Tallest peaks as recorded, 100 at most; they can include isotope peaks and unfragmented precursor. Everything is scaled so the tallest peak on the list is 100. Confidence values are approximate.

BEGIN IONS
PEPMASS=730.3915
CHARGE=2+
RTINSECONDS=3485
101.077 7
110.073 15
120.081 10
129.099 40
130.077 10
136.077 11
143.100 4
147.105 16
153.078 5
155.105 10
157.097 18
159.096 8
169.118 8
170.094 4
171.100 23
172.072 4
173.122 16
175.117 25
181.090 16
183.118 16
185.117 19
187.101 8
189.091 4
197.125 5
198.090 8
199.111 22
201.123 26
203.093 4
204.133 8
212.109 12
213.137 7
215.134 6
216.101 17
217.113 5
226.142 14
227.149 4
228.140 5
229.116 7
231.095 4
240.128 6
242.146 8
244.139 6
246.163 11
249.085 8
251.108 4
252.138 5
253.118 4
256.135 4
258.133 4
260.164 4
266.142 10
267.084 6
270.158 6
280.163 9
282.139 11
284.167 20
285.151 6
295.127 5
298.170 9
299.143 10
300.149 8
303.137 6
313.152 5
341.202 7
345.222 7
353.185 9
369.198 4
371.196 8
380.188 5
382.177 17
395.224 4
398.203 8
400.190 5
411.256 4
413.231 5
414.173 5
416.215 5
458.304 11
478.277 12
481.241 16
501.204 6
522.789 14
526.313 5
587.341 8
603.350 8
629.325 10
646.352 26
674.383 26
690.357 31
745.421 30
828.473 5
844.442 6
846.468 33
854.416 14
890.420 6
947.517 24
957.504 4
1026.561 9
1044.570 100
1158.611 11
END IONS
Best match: LSTNPTTASELVAR (confident, 99%)
Elemental formula: C61H106N18O23
Calculated monoisotopic mass: 1458.7678 Da
Explained intensity: 29%
Backbone bonds with an ion: 10 of 13
Order not shown by the fragments: L1-S2, S9-E10, V12-A13
Fragment matches:
175.117 y1
201.123 b2
313.152 internal TNP
345.222 y3
398.203 b4-18
416.215 b4
458.304 y4
522.789 y10(2+)
674.383 y6
745.421 y7
846.468 y8
947.517 y9
1026.561 y10-18
1044.570 y10
1158.611 y11

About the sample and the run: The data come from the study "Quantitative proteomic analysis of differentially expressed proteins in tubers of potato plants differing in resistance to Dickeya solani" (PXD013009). Source organism: Solanum tuberosum. Protease for the digest: trypsin. Data were collected on Q Exactive.